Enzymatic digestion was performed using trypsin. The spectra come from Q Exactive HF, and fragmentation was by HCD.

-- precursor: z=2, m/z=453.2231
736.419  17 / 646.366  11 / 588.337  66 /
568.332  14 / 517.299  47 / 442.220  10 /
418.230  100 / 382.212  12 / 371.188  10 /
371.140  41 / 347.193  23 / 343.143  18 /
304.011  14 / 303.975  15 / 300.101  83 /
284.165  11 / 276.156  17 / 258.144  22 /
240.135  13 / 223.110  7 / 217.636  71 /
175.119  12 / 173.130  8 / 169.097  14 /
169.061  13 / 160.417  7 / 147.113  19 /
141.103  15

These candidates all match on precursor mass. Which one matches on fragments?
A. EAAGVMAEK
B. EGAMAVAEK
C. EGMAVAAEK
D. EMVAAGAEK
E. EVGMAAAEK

C, sequence EGMAVAAEK.

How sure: very high
Identified fragments:
- y1, 147.113
- b2-H2O, 169.061
- y2-H2O, 258.144
- y2, 276.156
- b3-H2O, 300.101
- y3, 347.193
- b4-H2O, 371.140
- y4, 418.230
- y5, 517.299
- y6, 588.337